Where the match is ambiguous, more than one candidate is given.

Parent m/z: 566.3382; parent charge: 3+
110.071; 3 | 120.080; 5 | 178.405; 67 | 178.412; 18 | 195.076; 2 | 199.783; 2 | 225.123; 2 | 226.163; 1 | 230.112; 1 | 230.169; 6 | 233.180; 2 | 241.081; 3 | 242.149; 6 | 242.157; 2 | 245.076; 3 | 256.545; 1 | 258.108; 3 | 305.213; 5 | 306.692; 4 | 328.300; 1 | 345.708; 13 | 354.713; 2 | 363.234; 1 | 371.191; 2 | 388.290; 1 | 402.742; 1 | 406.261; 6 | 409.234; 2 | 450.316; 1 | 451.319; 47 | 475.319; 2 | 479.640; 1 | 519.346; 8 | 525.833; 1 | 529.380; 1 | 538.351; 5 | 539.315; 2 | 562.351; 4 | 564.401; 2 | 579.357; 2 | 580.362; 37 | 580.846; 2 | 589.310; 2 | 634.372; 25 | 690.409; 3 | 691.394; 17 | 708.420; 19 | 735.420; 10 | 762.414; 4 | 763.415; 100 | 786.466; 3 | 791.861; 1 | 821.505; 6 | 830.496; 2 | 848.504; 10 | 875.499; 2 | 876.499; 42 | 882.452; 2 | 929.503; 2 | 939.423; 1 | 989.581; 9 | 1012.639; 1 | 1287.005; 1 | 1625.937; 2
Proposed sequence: [TMTpro]-TLDEILQEK[TMTpro]
Confidence: 99%
Modifications: a TMTpro tag on the N-terminus and a TMTpro tag on K9 | Molecular formula: C63[13C]14H131N13[15N]4O24 | Calculated monoisotopic mass: 1695.9904 Da | Cleavages seen: 8 of 8 | Measured neutral mass: 1695.993 Da | Stretches of unproven order: none
What each peak is:
226.163	y1++
230.112	internal QE-CO
242.149	internal LQ
245.076	internal DE
258.108	internal QE
305.213	tag ion
345.708	y3-H2O++
354.713	y3++
371.191	internal LQE
402.742	y4-NH3++
406.261	b1
451.319	y1
519.346	b2
562.351	y2-H2O
580.362	y2
634.372	b3
690.409	y3-H2O
691.394	y3-NH3
708.420	y3
735.420	a4
763.415	b4
821.505	y4
848.504	a5
876.499	b5
989.581	b6

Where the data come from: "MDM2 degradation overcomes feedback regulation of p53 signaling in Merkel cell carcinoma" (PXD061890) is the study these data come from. The sample material stems from Homo sapiens. The peptides result from digestion with trypsin. Instrument and fragmentation method: Orbitrap Fusion Lumos, HCD.